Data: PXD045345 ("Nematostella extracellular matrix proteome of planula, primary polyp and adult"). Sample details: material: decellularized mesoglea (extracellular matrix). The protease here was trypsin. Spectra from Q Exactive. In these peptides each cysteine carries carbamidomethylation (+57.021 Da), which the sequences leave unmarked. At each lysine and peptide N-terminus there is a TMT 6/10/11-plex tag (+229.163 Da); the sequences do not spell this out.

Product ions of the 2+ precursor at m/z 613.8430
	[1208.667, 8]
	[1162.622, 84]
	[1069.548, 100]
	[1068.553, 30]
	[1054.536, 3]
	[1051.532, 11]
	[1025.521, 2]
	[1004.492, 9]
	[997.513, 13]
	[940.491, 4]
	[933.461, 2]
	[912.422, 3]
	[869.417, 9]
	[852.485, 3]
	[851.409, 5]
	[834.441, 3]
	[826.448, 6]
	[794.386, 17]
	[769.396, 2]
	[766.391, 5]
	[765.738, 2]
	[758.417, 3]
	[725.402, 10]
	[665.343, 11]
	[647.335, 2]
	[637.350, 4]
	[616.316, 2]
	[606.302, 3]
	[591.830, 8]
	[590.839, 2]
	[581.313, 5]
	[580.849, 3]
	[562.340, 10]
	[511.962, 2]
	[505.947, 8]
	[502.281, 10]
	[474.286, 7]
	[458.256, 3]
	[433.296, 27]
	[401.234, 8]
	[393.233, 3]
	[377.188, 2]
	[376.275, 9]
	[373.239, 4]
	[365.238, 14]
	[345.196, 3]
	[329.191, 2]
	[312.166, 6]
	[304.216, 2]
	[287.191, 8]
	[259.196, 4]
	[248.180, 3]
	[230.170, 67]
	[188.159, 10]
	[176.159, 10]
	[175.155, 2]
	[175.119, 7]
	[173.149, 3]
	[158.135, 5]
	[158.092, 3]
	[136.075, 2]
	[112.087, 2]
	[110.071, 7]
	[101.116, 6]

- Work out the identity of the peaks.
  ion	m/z
y1	376.275
y2	433.296
y3	562.340
y4	725.402
y5	826.448
y6	940.491
b1	287.191
b2	401.234
b3	502.281
b4	665.343
b5	794.386
b6	851.409
b4-18	647.335
a1	259.196
a2	373.239
a3	474.286
a4	637.350
a5	766.391
Imm-Y	136.075
intact tag	230.170

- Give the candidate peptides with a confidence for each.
  GNTYEGK (secure, 99%)